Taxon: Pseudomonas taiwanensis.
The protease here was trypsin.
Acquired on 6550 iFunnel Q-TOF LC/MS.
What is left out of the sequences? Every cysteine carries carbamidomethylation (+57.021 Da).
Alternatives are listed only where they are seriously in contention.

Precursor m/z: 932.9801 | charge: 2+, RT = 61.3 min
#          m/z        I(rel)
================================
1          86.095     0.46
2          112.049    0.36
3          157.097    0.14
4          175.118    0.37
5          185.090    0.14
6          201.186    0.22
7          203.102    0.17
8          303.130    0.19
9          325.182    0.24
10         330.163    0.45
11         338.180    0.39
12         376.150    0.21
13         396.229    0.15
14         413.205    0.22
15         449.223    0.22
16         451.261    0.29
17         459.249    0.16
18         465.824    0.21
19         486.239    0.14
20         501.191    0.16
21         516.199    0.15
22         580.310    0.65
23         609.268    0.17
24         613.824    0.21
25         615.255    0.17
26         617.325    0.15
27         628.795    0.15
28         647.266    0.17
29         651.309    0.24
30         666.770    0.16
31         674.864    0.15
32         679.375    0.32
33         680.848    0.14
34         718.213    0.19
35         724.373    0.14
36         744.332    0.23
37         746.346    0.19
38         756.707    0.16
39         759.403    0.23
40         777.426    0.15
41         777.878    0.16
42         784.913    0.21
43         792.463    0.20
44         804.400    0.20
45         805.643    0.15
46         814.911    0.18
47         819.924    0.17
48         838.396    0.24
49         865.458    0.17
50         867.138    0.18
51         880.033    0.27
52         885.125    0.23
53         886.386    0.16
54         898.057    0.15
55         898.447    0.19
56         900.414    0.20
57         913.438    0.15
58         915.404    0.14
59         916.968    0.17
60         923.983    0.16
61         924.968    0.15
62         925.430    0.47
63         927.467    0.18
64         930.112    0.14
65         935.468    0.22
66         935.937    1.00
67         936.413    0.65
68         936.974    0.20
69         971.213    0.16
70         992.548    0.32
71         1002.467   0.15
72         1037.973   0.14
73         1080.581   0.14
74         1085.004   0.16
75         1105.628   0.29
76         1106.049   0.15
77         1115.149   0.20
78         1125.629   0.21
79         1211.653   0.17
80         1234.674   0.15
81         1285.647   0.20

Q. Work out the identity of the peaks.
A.
175.12 → y1
338.18 → y2
451.26 → y3
580.31 → y4
679.38 → y5
792.46 → y6
992.55 → y8
1105.63 → y9
330.16 → b3
1002.47 → b9
1285.65 → b12
759.40 → y13-H2O(2+)
413.21 → b4-H2O
615.26 → b6-NH3
923.98 → precursor-H2O(2+)
303.13 → int TSN
86.10 → immonium L/I

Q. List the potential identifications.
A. {"IDTTSNQLEALVEIYR": 0.99}